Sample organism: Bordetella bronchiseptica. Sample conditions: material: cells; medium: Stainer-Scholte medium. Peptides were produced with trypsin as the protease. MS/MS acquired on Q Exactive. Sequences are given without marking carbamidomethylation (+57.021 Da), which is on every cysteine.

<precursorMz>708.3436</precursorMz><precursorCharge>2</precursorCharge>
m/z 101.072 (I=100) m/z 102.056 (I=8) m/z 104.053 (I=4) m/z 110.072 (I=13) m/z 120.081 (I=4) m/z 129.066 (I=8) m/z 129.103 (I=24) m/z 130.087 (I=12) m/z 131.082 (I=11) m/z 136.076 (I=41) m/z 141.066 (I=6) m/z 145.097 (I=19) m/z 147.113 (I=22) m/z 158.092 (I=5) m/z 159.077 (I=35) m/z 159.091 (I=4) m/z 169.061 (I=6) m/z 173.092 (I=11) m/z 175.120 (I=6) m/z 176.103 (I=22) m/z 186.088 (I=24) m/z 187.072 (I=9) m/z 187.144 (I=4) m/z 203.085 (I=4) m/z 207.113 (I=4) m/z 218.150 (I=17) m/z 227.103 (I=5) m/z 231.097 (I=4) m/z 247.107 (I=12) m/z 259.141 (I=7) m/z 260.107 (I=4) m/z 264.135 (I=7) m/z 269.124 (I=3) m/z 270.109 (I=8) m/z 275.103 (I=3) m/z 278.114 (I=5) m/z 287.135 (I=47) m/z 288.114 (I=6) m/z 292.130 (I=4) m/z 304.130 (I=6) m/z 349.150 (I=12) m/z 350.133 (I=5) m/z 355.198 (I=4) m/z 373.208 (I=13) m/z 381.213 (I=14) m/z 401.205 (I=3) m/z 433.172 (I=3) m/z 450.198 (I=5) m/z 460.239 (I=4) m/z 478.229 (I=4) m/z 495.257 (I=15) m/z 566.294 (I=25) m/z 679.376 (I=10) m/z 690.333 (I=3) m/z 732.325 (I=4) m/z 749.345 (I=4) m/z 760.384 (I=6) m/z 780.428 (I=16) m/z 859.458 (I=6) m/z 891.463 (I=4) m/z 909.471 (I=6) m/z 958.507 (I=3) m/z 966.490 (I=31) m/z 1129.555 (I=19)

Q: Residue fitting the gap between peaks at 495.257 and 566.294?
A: A difference of 71.037 is observed; it matches alanine (A), residue mass 71.037.

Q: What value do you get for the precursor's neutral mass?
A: The value is 1414.673 Da, the product of (m/z − 1.00728) and 2.

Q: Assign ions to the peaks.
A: y1 (147.113); y2 (218.150); y3 (381.213); y4 (495.257); y5 (566.294); y6 (679.376); y7 (780.428); y8 (909.471); y9 (966.490); y10 (1129.555); b2 (159.077); b3 (287.135); b4 (450.198); y1-H2O (129.103); y1-NH3 (130.087); y4-NH3 (478.229); y8-H2O (891.463); b2-H2O (141.066); b3-H2O (269.124); b3-NH3 (270.109); b4-NH3 (433.172); a2 (131.082); a3 (259.141); internal GQ-CO (158.092); internal GE-H2O (169.061); internal GQ (186.088); internal GE (187.072); internal ET (231.097); internal QY-CO (264.135); internal NY (278.114); internal QY (292.130); internal GQY (349.150); internal YGE (350.133); internal GETI (401.205); imm(Q) (101.072); imm(E) (102.056); imm(Y) (136.076)

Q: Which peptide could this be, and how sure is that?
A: TGQYGETIANYAK, firm

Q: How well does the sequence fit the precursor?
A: Against the calculated m/z of 708.3437, the error is -0.1 ppm.

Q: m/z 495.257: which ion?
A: That peak, m/z 495.257, is y4: the last 4 residues (NYAK), charge 1+.

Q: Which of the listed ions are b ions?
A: b2, b3 and b4.

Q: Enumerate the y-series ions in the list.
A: y1, y2, y3, y4, y5, y6, y7, y8, y9 and y10.